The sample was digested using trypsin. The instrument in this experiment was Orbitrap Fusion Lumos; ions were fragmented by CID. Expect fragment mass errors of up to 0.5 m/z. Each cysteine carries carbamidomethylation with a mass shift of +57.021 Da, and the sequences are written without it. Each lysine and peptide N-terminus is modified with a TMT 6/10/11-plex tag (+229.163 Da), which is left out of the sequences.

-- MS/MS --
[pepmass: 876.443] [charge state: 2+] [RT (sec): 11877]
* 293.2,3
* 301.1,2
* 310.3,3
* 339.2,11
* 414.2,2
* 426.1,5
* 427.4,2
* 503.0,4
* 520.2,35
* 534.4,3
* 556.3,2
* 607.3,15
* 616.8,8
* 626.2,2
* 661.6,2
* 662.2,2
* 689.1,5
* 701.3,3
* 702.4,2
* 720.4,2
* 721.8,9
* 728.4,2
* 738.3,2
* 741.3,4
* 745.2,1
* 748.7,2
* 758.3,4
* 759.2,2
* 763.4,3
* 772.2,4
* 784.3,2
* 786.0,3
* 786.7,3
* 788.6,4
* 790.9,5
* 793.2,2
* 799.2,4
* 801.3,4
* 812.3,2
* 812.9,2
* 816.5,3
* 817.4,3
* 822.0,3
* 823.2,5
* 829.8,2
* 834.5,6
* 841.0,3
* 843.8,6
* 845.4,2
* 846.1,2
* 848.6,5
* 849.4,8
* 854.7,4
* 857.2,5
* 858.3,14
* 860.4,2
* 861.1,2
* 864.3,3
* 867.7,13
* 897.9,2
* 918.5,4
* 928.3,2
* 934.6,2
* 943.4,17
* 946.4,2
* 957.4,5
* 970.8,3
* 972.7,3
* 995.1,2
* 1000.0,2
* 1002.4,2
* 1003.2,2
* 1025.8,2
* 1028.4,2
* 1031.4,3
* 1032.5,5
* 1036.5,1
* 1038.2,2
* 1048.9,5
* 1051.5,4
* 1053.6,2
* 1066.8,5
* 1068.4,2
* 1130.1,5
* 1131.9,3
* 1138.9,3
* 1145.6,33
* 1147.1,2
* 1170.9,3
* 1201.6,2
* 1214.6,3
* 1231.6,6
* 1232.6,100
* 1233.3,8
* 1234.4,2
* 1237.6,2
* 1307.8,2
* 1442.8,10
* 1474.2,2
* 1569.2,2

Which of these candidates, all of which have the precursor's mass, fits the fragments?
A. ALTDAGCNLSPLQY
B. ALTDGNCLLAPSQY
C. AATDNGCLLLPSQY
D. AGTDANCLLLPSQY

Which one? A, ALTDAGCNLSPLQY. The number of matched b and y ions is 16 for A, 6 for B, 9 for C and 8 for D.

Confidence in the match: 0.99
Peak assignments: 310.3 is y2 +QY, 520.2 is y4 +PL, 607.3 is y5 +S, 720.4 is y6 +L, 834.5 is y7 +N, 1051.5 is y9 +GC, 701.3 is b5, 758.3 is b6 +G, 918.5 is b7 +C, 1032.5 is b8 +N, 1145.6 is b9 +L, 1232.6 is b10 +S, 1442.8 is b12 +PL, 816.5 is y7-H2O, 817.4 is y7-NH3, 1214.6 is b10-H2O, 867.7 is precursor-H2O++, 759.2 is b6 M+1